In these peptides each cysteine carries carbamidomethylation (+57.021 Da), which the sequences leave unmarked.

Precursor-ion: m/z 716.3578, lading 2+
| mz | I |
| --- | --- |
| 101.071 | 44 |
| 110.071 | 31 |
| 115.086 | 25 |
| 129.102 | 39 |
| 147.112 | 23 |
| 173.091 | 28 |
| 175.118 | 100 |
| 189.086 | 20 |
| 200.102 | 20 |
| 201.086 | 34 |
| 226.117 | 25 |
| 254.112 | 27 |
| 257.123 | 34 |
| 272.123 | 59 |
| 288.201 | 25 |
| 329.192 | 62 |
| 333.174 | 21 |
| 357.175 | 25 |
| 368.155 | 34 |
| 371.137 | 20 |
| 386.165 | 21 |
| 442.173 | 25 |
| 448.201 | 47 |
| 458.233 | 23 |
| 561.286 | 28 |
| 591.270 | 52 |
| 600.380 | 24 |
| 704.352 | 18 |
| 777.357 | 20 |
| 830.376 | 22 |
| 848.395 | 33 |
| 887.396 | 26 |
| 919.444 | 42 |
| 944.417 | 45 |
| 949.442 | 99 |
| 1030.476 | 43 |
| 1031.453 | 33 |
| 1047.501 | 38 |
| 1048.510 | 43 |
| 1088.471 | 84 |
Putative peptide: EAALQNTISNENK - 99%
Modifications: none | Elemental formula: C58H98N18O24 | Matched intensity: 33% | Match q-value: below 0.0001 | Protein match: G patch domain-containing protein 11 (GPATCH11, A0A671VIR7) | Residues: 61-73 | Organism: Sparus aurata | Measured neutral mass: 1430.701 Da
Fragment ions: 272.123 is b3, 591.270 is y5, 101.071 is imm Q, 1030.476 is y9-NH3, 1048.510 is y9 M+1, 919.444 is y8, 129.102 is y1-H2O, 1047.501 is y9, 201.086 is b2, 173.091 is a2, 254.112 is b3-H2O, 147.112 is y1, 704.352 is y6

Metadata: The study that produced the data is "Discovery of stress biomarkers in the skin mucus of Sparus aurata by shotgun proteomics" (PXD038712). This sample is of Sparus aurata origin. The sample: material: skin mucus; treatment: repeated net-handling. Proteins were digested with trypsin. The peptides were measured on Q Exactive.